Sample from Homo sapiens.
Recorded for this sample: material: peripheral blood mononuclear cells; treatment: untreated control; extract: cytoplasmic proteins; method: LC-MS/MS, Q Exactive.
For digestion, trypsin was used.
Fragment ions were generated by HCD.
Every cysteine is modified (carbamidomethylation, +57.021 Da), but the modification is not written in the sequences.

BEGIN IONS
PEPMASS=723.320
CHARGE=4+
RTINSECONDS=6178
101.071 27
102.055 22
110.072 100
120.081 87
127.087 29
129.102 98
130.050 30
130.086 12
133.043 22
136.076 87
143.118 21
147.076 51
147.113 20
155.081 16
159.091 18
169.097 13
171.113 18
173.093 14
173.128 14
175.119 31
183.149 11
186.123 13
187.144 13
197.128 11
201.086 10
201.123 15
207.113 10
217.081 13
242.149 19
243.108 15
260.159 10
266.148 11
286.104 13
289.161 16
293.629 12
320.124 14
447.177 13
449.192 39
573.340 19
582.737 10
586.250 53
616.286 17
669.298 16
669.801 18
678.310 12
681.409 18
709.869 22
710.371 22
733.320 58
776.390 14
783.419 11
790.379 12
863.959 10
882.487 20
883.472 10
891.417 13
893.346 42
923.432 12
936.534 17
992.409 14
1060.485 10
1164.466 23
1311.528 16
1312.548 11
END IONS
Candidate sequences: {"KGLAYCETHYNQLFGDVCFHCNR with an M+1 precursor": 0.60, "KGLAYCETHYNQ[Deamidated]LFGDVCFHCNR": 0.20, "KGLAYCETHYN[Deamidated]QLFGDVCFHCNR": 0.10}
Protein match: LIM and senescent cell antigen-like-containing domain protein 1 (LIMS1, P48059)
Protein positions: 235-257
Precursor neutral mass: 2889.251 Da (M+1 peak)
Fragment matches for the leading candidate: 101.071: immonium Q, 102.055: immonium E, 110.072: immonium H, 120.081: immonium F, 133.043: immonium C(cam), 136.076: immonium Y, 143.118: int. GL-CO, 169.097: b2-NH3, 171.113: int. GL, 175.119: y1, 186.123: b2, 242.149: int. QL, 243.108: int. NQ, 289.161: y2, 293.629: y4²⁺, 320.124: int. FGD, 447.177: y6²⁺, 449.192: y3, 582.737: y9²⁺, 586.250: y4, 669.298: b11²⁺, 669.801: b11²⁺ isotope, 733.320: y5, 893.346: y6, 923.432: b8, 992.409: y7, 1060.485: b9, 1164.466: y9, 1311.528: y10